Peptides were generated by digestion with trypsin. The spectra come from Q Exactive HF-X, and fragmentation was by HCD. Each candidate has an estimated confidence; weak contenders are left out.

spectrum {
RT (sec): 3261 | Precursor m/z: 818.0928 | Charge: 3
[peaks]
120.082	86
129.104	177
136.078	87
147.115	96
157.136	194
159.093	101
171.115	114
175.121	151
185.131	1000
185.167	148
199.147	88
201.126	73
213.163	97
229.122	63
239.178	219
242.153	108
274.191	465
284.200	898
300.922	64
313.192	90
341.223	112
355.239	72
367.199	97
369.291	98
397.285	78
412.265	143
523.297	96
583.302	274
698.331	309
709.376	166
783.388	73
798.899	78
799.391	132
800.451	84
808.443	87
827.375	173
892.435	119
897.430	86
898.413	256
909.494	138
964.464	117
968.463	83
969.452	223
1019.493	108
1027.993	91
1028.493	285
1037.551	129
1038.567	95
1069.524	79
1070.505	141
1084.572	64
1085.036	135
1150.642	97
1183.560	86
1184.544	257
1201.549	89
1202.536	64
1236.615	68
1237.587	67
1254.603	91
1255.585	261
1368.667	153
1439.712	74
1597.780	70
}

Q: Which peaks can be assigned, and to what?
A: 175.121: y1 +R; 274.191: y2 +V; 583.302: y5 +GHD; 698.331: y6 +N[Deamidated]; 827.375: y7 +E; 898.413: y8 +A; 969.452: y9 +A; 1070.505: y10 +T; 1184.544: y11 +N; 1255.585: y12 +A; 1368.667: y13 +L; 1439.712: y14 +A; 1597.780: y16 +GT; 799.391: y16 2+; 892.435: y17 2+ +W; 964.464: y19 2+ +GS; 1028.493: y21 2+ +GA; 1085.036: y22 2+ +L; 185.131: b2 +IA; 284.200: b3 +V; 397.285: b4 +L; 1019.493: y21-H2O 2+; 157.136: a2; 369.291: a4; 171.115: int(AV); 185.167: int(VL-CO); 213.163: int(VL); 242.153: int(LGA); 341.223: int(AVLG); 159.093: imm W

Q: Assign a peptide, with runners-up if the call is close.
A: IAVLGAGSWGTALANTAAEN[Deamidated]GHDVR
How sure: 99%

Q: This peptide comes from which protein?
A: Glycerol-3-phosphate dehydrogenase [NAD(P)+] (gpsA, A0AB35FYB6, Leuconostoc gelidum), residues 4 to 28 (not unique: other genes encoding it, 1).

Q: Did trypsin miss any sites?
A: Zero.

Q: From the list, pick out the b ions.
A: b2, b3 and b4.

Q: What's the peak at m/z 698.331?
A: m/z 698.331 is assigned as y6, that is, the last 6 residues (NGHDVR), charge 1+.